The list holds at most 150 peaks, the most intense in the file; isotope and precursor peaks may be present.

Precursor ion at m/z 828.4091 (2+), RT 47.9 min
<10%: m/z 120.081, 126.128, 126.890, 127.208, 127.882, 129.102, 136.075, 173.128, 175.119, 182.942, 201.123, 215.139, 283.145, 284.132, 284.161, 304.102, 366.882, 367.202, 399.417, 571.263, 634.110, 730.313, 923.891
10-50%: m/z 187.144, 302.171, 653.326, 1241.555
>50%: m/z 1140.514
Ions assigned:
y1 +R: 175.119
y5: 653.326
y10: 1140.514
y11 +T: 1241.555
b2 +TI: 215.139
b3 +S: 302.171
b3-H2O: 284.161
a2: 187.144
internal IS-CO: 173.128
internal IS: 201.123
imm. Y: 136.075
Sequences that fit: {"TISLTPTSSDSIYDR": "90%"}
Mass error: -0.8 ppm; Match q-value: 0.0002; Protein: Trafficking protein particle complex subunit (CAALFM_CR10390WA, A0A1D8PU84); Measured neutral mass: 1654.804 Da; Order not shown by the fragments: T1-I2, P6-D10, S11-D14

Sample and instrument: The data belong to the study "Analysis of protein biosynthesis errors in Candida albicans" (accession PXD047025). The sample was prepared from Candida albicans. Experimental condition: strain: T0; genotype: wild type; material: cells; medium: YPD; time: exponential phase (OD 1.0-1.5). Peptides were generated by digestion with trypsin. Run on Q Exactive.